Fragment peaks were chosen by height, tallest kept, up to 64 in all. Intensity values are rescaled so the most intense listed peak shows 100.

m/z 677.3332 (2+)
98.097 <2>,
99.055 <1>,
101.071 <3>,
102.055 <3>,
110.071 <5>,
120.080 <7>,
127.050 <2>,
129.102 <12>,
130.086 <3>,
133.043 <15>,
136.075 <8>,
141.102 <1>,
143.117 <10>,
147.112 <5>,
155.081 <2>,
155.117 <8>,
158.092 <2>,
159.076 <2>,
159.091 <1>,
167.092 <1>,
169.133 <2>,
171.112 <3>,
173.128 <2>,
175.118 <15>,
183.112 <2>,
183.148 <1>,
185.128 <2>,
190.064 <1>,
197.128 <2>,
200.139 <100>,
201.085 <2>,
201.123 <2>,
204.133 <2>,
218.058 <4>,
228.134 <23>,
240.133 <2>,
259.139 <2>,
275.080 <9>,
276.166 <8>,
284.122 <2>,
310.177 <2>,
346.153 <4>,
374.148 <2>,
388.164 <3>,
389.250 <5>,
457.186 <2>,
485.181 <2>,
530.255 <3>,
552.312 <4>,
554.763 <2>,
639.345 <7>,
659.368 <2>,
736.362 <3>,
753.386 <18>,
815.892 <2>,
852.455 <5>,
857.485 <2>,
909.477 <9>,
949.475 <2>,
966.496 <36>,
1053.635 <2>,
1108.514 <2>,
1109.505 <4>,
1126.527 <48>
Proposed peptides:
  [Carbamidomethyl]-GLC[Carbamidomethyl]GGVNSYITR (60%)
Peak identities: 133.043 C(cam) immonium, 136.075 Y immonium, 158.092 y1-17, 175.118 y1, 190.064 int. C[Carbamidomethyl]G-28, 200.139 a2, 218.058 int. C[Carbamidomethyl]G, 228.134 b2, 259.139 y2-17, 275.080 int. C[Carbamidomethyl]GG, 276.166 y2, 374.148 int. C[Carbamidomethyl]GGV, 388.164 b3, 389.250 y3, 552.312 y4, 554.763 y10-18(2+), 639.345 y5, 736.362 y6-17, 753.386 y6, 852.455 y7, 909.477 y8, 949.475 y9-17, 966.496 y9, 1108.514 y10-18, 1109.505 y10-17, 1126.527 y10

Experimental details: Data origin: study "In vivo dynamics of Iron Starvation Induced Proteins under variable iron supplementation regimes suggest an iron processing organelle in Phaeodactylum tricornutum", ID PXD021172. Material from Phaeodactylum tricornutum was analysed. Sample conditions: material: cells. Proteolytic enzyme: trypsin. The instrument used was Q Exactive Plus.